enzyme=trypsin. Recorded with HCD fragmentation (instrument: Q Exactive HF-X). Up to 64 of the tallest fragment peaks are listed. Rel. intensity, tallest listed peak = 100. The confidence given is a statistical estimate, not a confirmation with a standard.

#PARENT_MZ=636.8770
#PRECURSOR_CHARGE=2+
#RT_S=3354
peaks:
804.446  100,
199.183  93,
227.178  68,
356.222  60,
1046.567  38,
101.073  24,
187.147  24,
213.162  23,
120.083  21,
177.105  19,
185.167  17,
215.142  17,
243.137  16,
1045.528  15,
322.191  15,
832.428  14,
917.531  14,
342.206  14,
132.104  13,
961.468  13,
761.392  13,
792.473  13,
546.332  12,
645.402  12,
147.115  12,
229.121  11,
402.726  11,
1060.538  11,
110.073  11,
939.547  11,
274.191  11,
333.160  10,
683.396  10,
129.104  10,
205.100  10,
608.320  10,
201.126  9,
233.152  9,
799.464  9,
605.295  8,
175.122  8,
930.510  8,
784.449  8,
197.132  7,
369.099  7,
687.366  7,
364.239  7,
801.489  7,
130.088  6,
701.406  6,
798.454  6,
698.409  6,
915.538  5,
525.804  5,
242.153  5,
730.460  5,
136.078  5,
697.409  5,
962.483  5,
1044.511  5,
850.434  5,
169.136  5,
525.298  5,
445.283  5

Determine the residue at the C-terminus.
Arginine [R].

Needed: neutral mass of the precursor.
1271.739 Da [(m/z − 1.00728) × 2].

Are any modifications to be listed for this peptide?
No modification to report.

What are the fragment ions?
y1+ = 175.122, y2+ = 322.191, y5+ = 608.320, y7+ = 804.446, y7++ = 402.726, y8+ = 917.531, y9+ = 1046.567, b2+ = 227.178, b3+ = 356.222, a2+ = 199.183, internal-PV-CO = 169.136, internal-PV = 197.132, internal-VT = 201.126, internal-IE-CO = 215.142, internal-IE = 243.137, internal-ANF = 333.160, imm F = 120.083

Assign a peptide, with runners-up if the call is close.
#1 IIELPVTANFR, probability 99%
Likely also present: VLVEAGVSEDVR (2+), giving b2+ = 213.162, y2+ = 274.191, y5+ = 605.295, y7+ = 761.392, y8+ = 832.428, y9+ = 961.468, y10+ = 1060.538